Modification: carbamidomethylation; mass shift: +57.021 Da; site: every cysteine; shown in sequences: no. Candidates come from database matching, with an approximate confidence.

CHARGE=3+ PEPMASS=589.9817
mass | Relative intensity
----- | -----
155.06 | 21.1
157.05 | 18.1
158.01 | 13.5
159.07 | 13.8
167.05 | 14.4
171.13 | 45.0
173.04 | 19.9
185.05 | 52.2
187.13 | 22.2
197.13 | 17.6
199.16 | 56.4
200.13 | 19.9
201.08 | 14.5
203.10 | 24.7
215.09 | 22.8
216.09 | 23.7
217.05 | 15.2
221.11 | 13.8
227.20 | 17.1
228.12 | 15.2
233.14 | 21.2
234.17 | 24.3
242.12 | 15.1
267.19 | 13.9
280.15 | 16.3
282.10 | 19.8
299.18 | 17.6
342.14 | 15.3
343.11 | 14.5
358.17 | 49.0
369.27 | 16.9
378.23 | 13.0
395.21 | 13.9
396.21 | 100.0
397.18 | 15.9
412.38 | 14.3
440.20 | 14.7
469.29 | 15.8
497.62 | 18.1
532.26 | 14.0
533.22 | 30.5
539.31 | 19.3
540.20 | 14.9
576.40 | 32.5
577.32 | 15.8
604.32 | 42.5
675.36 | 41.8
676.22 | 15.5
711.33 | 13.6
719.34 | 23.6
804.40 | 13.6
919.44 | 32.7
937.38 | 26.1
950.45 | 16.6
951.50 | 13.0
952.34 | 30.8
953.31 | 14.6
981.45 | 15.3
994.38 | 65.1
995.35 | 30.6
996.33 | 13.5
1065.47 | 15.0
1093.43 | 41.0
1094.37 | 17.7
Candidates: {"K(+8.01)PSIAAVVGSMDAHPNR(+10.01)": "99%"}
Modified residues: a heavy SILAC label on K1 and a heavy SILAC label on R17
Precursor error: +0.9 ppm
Intensity explained: 47%
Cleavages seen: 11 of 16
Precursor neutral mass: 1766.923 Da
Order taken from the database: K1-P2, S3-A6, S10-M11
Peak annotations: 167.05 [y1-18]; 185.05 [y1]; 216.09 [b2-18]; 234.17 [b2]; 267.19 [y4^2]; 282.10 [y2-17]; 299.18 [y2]; 396.21 [y3]; 397.18 [y3 13C]; 469.29 [y8^2]; 497.62 [y9^2]; 533.22 [y4]; 576.40 [b6]; 577.32 [b6 13C]; 604.32 [y5]; 675.36 [b7]; 676.22 [b7 13C]; 719.34 [y6]; 937.38 [y8]; 994.38 [y9]; 995.35 [y9 13C]; 1093.43 [y10]; 1094.37 [y10 13C]

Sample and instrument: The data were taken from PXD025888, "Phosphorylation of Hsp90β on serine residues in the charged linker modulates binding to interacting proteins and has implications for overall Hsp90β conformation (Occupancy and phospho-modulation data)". organism=Homo sapiens. The data come from Orbitrap Fusion. Expect fragment mass errors of up to 0.5 m/z.